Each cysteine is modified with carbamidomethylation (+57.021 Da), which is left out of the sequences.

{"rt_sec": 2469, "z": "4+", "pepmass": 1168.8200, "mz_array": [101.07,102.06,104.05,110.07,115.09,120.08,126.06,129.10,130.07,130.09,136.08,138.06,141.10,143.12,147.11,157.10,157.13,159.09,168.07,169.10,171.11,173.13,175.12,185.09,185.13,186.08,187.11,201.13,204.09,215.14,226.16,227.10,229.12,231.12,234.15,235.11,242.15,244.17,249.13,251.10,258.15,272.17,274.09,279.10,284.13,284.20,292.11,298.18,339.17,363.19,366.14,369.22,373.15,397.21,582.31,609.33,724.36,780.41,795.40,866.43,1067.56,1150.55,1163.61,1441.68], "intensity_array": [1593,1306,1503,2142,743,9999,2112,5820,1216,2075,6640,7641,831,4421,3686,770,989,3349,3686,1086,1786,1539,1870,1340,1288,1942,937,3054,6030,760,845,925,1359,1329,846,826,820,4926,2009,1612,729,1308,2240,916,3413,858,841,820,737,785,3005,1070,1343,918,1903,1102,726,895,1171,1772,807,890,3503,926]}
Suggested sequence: (+42.01)-KLKECCEKPLLEKSHCIAEVENDEMPADLPSLAADFVESK (fairly confident)
PTMs: acetylation on the N-terminus; Calculated monoisotopic mass: 4671.2217 Da; Precursor error: +6.3 ppm; Bonds covered: 11 of 39; Source protein: Albumin (ALB, P02768); Residues: 298-337; Neutral mass: 4671.251 Da; Residues whose order the peaks leave open: K3-M25, P26-L29, P30-L32, F36-V37
Explained peaks:
imm(E) 102.06
imm(M) 104.05
imm(H) 110.07
imm(F) 120.08
y1-H2O 129.10
y1-NH3 130.09
a1 143.12
y1 147.11
b1 171.11
y2 234.15
internal PAD 284.13
b2 284.20
internal LPS 298.18
y3 363.19
internal PSLA 369.22
internal PADL 397.21
y11²⁺ 582.31
y5 609.33
y6 724.36
y15²⁺ 780.41
y7 795.40
y8 866.43
y11 1163.61

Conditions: The specimen is from Homo sapiens. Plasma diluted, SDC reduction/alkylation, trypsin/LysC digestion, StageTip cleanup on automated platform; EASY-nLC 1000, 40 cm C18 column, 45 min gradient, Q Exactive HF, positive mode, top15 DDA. The sample: material: blood plasma; clinical group: obesity; extract: undepleted plasma digest. Fragmentation method: HCD.